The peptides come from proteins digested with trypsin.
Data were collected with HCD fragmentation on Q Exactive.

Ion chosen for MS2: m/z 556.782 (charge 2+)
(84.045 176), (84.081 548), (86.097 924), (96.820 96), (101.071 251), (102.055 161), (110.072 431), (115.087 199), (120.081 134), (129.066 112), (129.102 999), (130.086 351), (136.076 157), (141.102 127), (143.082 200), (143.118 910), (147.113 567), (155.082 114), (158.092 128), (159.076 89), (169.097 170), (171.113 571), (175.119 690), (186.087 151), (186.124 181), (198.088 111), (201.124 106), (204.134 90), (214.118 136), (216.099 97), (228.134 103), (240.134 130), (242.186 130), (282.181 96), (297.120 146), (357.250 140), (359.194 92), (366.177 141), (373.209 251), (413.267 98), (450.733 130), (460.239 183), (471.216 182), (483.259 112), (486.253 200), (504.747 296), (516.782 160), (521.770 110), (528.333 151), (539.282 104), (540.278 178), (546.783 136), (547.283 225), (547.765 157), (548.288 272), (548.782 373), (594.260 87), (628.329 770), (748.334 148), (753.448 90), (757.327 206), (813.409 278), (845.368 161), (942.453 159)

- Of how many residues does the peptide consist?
  Number of residues: 11.

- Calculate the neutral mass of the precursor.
  1111.549 Da = 2 × (m/z − 1.00728).

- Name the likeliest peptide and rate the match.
  * GLEGQPASPEK (prob. 0.99)

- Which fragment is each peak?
  147.11 [y1]; 373.21 [y3]; 460.24 [y4]; 628.33 [y6]; 813.41 [y8]; 942.45 [y9]; 171.11 [b2]; 129.10 [y1-18]; 130.09 [y1-17]; 143.12 [a2]; 84.05 [imm. E-18]; 84.08 [imm. K-17]; 86.10 [imm. L/I]; 101.07 [imm. Q]; 102.06 [imm. E]

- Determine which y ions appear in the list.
  y1, y3, y4, y6, y8 and y9.

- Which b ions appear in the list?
  b2.